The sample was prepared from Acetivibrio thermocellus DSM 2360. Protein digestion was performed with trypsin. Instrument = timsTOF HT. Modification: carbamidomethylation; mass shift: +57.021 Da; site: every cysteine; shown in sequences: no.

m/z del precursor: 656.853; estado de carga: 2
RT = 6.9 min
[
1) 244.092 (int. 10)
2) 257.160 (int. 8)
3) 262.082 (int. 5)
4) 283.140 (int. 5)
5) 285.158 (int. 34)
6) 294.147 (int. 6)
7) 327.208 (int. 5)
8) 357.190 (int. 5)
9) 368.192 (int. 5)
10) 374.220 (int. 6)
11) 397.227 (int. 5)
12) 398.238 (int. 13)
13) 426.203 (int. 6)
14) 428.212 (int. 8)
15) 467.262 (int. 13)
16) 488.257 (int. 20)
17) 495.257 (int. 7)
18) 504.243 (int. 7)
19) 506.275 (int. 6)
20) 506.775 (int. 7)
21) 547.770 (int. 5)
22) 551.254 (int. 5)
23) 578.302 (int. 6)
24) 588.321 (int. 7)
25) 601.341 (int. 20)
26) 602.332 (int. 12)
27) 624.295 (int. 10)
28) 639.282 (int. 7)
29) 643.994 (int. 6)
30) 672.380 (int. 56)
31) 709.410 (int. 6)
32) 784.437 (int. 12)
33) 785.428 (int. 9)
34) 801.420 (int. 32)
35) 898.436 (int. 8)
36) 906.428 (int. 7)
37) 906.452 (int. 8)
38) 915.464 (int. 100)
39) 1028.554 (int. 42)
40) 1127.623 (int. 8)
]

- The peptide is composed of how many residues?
  The peptide is 12 residues long.

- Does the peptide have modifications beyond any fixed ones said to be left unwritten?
  No reportable modification.

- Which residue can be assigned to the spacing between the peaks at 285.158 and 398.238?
  Gap 113.080: leucine or isoleucine (L/I), residue mass 113.084.

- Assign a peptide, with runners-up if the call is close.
  1. ANVLNEALNQAR - almost certain

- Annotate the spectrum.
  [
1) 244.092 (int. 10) int(NE)
2) 257.160 (int. 8) a3
3) 262.082 (int. 5) n/a
4) 283.140 (int. 5) n/a
5) 285.158 (int. 34) b3
6) 294.147 (int. 6) n/a
7) 327.208 (int. 5) n/a
8) 357.190 (int. 5) y3-NH3
9) 368.192 (int. 5) n/a
10) 374.220 (int. 6) y3
11) 397.227 (int. 5) n/a
12) 398.238 (int. 13) b4
13) 426.203 (int. 6) n/a
14) 428.212 (int. 8) int(LNEA)
15) 467.262 (int. 13) n/a
16) 488.257 (int. 20) y4
17) 495.257 (int. 7) b5-NH3
18) 504.243 (int. 7) n/a
19) 506.275 (int. 6) n/a
20) 506.775 (int. 7) n/a
21) 547.770 (int. 5) n/a
22) 551.254 (int. 5) n/a
23) 578.302 (int. 6) n/a
24) 588.321 (int. 7) n/a
25) 601.341 (int. 20) y5
26) 602.332 (int. 12) n/a
27) 624.295 (int. 10) b6-NH3
28) 639.282 (int. 7) n/a
29) 643.994 (int. 6) n/a
30) 672.380 (int. 56) y6
31) 709.410 (int. 6) n/a
32) 784.437 (int. 12) n/a
33) 785.428 (int. 9) n/a
34) 801.420 (int. 32) y7
35) 898.436 (int. 8) y8-NH3
36) 906.428 (int. 7) n/a
37) 906.452 (int. 8) n/a
38) 915.464 (int. 100) y8
39) 1028.554 (int. 42) y9
40) 1127.623 (int. 8) y10
]

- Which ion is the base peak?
  It is y8 at m/z 915.464: the last 8 residues (NEALNQAR), charge 1+.

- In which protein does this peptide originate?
  Aminoglycoside phosphotransferase (Cthe_0424, A3DCI3), residues 33 to 44.

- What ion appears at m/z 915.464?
  The signal at m/z 915.464 corresponds to y8, namely the last 8 residues (NEALNQAR), charge 1+.

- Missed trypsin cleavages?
  Zero missed sites.